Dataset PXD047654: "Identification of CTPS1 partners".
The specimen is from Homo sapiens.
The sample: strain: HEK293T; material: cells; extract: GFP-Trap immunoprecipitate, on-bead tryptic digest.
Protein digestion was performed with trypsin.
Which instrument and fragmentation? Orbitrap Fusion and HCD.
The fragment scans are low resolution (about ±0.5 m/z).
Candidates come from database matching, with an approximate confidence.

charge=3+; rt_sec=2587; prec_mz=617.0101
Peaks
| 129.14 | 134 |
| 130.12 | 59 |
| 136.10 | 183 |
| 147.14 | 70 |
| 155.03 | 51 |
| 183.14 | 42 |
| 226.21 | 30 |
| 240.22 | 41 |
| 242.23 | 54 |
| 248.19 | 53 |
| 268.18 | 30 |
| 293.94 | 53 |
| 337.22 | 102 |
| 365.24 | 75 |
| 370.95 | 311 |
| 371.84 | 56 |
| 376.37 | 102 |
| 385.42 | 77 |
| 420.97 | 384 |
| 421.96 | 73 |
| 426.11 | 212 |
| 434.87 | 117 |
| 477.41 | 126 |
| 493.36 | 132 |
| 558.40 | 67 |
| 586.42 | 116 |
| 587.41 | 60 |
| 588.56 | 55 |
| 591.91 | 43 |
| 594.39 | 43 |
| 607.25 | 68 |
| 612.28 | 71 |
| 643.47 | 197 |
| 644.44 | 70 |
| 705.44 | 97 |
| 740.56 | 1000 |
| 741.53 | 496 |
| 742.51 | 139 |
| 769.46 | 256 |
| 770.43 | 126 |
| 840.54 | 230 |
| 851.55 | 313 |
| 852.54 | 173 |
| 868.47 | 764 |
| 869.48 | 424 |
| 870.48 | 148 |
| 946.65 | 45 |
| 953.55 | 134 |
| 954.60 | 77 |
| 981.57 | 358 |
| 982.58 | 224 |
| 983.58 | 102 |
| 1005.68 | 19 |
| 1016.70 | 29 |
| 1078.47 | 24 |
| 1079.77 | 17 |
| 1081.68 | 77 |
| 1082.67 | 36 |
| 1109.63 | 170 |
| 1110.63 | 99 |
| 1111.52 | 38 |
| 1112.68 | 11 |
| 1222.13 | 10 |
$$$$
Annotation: y1 at 147.14 | y2 at 248.19 | y3 at 376.37 | y5 at 586.42 | y5 2+ at 293.94 | y6 at 643.47 | y7 at 740.56 | y7 2+ at 370.95 | b6 at 769.46 | b6 2+ at 385.42 | b7 at 868.47 | b9 at 1109.63 | y1-H2O at 129.14 | a7 at 840.54 | a8 at 953.55 | y8 2+ or b7 2+ at 434.87 | b8 or y9 at 981.57 | imm(Y) at 136.10 | y5 M+1 at 587.41 | y6 M+1 at 644.44 | y7 M+1 at 741.53 | b6 M+1 at 770.43 | b7 M+1 at 869.48 | b9 M+1 at 1110.63
Peptide call: YGMRFNVIQPGPIKTK
Estimated confidence: 0.99
Next best: n/a
PTMs: none
Monoisotopic mass: 1848.0080 Da
Precursor mass error: +0.2 ppm
Intensity explained: 62%
Bond coverage: 8 of 15
From protein: 2,4-dienoyl-CoA reductase [(3E)-enoyl-CoA-producing], mitochondrial (DECR1, Q16698)
Position in protein: 231-246
Neutral mass: 1848.008 Da
Residues the ladder does not order: Y1-N6, I8-Q9, P12-I13